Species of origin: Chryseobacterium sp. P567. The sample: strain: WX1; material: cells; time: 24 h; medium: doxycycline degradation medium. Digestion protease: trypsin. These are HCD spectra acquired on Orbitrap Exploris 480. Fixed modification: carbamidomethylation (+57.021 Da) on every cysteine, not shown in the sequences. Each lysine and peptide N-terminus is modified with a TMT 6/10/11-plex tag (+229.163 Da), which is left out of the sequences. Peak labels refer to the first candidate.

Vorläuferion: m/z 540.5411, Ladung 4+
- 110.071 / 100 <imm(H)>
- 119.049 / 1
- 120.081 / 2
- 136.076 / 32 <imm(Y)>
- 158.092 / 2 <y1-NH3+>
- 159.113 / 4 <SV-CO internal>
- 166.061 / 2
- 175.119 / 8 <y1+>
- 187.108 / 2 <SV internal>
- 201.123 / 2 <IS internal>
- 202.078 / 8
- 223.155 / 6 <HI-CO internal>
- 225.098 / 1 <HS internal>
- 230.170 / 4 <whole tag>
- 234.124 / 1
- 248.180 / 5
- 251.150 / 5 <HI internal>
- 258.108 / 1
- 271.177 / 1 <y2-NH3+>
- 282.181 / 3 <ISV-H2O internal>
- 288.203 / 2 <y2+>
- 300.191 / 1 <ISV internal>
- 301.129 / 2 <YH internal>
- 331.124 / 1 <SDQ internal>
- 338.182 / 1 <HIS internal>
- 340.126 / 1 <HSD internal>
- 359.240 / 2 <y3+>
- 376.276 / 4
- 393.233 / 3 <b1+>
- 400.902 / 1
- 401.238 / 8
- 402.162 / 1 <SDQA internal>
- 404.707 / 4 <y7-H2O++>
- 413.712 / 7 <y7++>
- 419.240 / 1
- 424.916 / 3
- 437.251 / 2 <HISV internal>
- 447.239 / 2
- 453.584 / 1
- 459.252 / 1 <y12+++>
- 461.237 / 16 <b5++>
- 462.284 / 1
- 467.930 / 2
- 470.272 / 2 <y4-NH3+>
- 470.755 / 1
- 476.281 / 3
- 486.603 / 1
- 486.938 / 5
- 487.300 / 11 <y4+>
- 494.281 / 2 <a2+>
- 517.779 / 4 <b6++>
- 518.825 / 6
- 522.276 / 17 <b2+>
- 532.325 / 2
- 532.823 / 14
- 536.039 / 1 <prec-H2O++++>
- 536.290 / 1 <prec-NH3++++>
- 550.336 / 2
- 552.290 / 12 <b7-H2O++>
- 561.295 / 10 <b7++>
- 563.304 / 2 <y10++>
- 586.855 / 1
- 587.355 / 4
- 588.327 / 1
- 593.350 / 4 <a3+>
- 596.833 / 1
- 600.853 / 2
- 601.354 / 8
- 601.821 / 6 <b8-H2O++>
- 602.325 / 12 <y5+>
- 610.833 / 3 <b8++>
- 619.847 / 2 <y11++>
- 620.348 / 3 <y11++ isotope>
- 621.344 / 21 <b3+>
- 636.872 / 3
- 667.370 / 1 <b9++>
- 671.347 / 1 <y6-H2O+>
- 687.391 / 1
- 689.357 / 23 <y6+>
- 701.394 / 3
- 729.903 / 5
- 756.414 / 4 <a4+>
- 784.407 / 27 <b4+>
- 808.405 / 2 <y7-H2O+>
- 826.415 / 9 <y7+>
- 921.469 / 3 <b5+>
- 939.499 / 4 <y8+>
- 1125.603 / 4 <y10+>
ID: YEVYHISVLHSDQALR
Estimated probability: 99%
Close rivals: none
Molecular formula: C95[13C]4H152N25[15N]O28
Theoretical neutral mass: 2158.1374 Da
Matched intensity: 79%
Bond coverage: 15 of 15
Residues whose order the peaks leave open: none